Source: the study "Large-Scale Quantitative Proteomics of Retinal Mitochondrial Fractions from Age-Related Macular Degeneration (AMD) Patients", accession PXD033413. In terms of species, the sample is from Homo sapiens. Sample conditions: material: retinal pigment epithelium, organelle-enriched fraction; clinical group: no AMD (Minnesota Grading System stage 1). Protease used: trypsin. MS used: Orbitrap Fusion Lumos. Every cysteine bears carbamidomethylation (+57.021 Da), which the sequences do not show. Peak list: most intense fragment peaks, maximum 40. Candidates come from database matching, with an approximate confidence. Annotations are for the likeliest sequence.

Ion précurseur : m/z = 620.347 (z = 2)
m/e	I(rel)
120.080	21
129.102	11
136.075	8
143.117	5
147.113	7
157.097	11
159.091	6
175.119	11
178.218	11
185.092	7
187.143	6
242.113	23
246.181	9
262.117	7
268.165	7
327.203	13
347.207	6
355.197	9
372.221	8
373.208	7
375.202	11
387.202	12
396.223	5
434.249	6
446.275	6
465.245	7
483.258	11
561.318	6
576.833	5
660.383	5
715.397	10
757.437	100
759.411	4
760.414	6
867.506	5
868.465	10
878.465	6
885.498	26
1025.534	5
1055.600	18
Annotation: 157.097 a(2), 175.119 y(1), 185.092 b(2), 242.113 b(3), 268.165 internal PGL, 327.203 a(4), 355.197 b(4), 396.223 internal PGLQ, 465.245 b(5)-H2O, 483.258 b(5), 561.318 y(4), 576.833 y(10)++, 660.383 y(5), 757.437 y(6), 868.465 y(7)-NH3, 885.498 y(7), 1055.600 y(9)
Sequences that fit:
1. SPGLQPVLCLR, probability 99%
Modifications: only the fixed ones | Theoretical neutral mass: 1238.6805 Da | Matched intensity: 60% | Bonds covered: 8 of 10 | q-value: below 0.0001 | Source protein: Rho guanine nucleotide exchange factor 10-like protein (ARHGEF10L, Q9HCE6) | Protein positions: 921-931 | Neutral mass: 1238.679 Da | Order not fixed by the main ion series: L8-L10
Further peaks fit a co-eluting peptide: LTFYALSAPEK [z=2] - 147.113 y(1), 373.208 y(3), 715.397 y(7), 878.465 y(8), 1025.534 y(9)